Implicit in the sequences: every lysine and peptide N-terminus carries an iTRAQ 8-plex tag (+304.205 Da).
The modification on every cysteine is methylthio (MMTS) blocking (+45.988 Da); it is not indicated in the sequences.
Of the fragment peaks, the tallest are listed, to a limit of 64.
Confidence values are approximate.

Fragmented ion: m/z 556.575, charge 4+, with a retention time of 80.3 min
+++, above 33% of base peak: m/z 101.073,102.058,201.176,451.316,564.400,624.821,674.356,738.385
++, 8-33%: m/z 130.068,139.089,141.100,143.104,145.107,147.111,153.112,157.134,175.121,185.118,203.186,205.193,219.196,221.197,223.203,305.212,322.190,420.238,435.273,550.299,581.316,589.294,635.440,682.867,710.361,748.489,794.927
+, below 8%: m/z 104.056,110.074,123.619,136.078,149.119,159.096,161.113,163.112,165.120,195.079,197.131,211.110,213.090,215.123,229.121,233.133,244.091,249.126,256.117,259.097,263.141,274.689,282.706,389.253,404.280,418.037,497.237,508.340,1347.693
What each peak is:
* 282.706 = y2(2+)
* 305.212 = whole tag
* 420.238 = b1
* 451.316 = y1
* 564.400 = y2
* 589.294 = b7(2+)
* 624.821 = b8(2+)
* 635.440 = y3
* 674.356 = b9(2+)
* 738.385 = b10(2+)
* 794.927 = b11(2+)
* 1347.693 = b9
Rank 1: DEITREEAVQLALK (prob. 99%)
Molecular formula: C83[13C]14H167N25[15N]2O31; Theoretical neutral mass: 2222.2732 Da; Bond coverage: 8 of 13; Residues whose order the peaks leave open: E2-E7

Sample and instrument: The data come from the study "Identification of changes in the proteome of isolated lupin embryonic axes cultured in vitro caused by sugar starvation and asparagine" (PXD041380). The study's record names Lupinus albus and Lupinus mutabilis. Conditions of this sample: material: embryonic axes; time: 96 h in vitro culture; medium: Heller medium. For digestion, trypsin was used. MS/MS acquired on Q Exactive.